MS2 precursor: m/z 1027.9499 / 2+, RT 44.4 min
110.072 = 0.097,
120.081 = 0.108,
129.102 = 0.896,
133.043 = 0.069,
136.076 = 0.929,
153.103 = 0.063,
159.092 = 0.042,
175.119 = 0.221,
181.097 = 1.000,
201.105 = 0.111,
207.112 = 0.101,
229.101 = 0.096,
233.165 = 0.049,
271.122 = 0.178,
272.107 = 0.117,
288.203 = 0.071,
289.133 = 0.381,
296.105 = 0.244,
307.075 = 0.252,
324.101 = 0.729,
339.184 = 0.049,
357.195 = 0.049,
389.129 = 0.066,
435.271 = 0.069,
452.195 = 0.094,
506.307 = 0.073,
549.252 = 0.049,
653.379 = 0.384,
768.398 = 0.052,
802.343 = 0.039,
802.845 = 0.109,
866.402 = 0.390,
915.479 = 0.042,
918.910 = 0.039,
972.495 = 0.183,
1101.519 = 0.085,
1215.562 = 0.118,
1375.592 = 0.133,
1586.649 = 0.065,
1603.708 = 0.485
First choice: YC(cam)KPMC(cam)NEGFDFAFLR (prob. 0.99)
Mods: carbamidomethylation on C2 and carbamidomethylation on C6 | Calculated monoisotopic mass: 2053.8849 Da | Precursor mass error: +0.2 ppm | Matched intensity: 64% | Order taken from the database: Y1-C2
Matched peaks:
| m/z | ion |
|---|---|
| 175.119 | y1 +R |
| 288.203 | y2 +L |
| 435.271 | y3 +F |
| 506.307 | y4 +A |
| 653.379 | y5 +F |
| 768.398 | y6 +D |
| 915.479 | y7 +F |
| 972.495 | y8 +G |
| 1101.519 | y9 +E |
| 1215.562 | y10 +N |
| 1375.592 | y11 +C(cam) |
| 1603.708 | y13 +PM |
| 802.343 | y13^2 |
| 866.402 | y14^2 +K |
| 324.101 | b2 +YC(cam) |
| 452.195 | b3 +K |
| 549.252 | b4 +P |
| 1586.649 | y13-NH3 |
| 296.105 | a2 |
| 201.105 | int(PM-CO) |
| 229.101 | int(PM) |
| 289.133 | int(C(cam)K) |
| 357.195 | int(KPM) |
| 389.129 | int(PMC(cam)) |
| 120.081 | imm F |
| 133.043 | imm C(cam) |
| 136.076 | imm Y |

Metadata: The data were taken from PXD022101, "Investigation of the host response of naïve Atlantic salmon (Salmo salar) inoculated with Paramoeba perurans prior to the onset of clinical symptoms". Sampled organism(s): Salmo salar. Recorded for this sample: material: blood serum. Enzyme used for proteolysis: trypsin. The fragmentation method was HCD, and the measurements were made on Q Exactive.